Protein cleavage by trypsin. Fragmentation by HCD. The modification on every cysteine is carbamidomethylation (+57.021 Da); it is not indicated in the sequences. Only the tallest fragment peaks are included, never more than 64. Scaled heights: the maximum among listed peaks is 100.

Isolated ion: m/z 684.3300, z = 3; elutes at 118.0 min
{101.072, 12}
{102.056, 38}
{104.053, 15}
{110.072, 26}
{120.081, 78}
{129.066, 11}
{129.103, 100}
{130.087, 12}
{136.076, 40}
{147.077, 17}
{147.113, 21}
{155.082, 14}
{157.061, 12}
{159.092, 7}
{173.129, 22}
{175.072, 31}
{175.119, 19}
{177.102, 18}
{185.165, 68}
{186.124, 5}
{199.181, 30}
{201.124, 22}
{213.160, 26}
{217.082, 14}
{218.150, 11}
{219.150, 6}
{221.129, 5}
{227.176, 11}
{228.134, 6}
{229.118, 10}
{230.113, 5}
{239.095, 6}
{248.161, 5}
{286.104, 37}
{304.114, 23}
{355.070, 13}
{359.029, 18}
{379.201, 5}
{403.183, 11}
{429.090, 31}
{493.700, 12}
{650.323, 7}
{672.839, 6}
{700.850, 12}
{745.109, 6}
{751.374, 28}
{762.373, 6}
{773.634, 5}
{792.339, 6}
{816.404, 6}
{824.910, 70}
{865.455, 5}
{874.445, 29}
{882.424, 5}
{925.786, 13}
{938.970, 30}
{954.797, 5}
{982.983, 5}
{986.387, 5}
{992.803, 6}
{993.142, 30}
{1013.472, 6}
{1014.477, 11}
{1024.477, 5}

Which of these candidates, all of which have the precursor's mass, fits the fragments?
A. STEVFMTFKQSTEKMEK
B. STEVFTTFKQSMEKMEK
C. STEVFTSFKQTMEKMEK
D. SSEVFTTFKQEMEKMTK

D.

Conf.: 99%
Marked peaks:
101.072	immonium Q
102.056	immonium E
104.053	immonium M
120.081	immonium F
129.103	y_1-H2O
130.087	y_1-NH3
147.077	a_2
147.113	y_1
157.061	b_2-H2O
175.072	b_2
248.161	y_2
286.104	b_3-H2O
304.114	b_3
379.201	y_3
403.183	b_4
650.323	y_10++
700.850	y_11++
751.374	y_12++
816.404	y_13-NH3++
824.910	y_13++
874.445	y_14++
938.970	y_15++
1024.477	y_8